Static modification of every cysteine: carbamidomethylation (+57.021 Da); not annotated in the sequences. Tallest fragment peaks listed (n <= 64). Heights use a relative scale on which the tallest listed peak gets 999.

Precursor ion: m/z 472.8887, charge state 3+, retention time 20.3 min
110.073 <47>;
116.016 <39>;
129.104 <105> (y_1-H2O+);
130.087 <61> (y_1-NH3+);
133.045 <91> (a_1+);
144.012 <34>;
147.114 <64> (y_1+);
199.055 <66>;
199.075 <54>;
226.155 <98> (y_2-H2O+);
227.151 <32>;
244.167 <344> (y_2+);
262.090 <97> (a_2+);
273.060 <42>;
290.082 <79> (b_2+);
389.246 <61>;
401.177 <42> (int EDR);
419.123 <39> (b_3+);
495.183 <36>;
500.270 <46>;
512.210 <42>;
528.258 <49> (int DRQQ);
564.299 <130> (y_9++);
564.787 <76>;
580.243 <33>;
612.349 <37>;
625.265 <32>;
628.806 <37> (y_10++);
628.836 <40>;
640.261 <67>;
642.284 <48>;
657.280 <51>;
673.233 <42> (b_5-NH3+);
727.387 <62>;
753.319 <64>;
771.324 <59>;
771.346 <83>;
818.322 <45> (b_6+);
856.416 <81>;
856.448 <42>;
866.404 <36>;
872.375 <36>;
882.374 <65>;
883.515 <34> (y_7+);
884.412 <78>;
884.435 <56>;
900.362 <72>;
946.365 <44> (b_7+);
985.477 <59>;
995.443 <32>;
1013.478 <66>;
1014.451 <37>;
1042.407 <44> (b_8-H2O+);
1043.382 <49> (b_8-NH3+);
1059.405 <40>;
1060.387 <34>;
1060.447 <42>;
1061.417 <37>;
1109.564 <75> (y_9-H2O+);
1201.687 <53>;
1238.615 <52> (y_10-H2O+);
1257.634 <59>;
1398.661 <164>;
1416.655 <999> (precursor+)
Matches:
* CEEDRQQNIPK 0.99
Chemical formula: C56H93N19O22S
Calculated monoisotopic mass: 1415.6463 Da
Mass error: -1.4 ppm
Intensity explained: 54%
Backbone bonds with an ion: 8 of 10
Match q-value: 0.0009
Species: Mus musculus
Neutral mass: 1415.644 Da
Residues whose order the peaks leave open: R5-Q6, N8-I9

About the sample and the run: Origin (species): Mus musculus. The sample: material: urine. Cleaved with trypsin. Source instrument: TripleTOF 5600.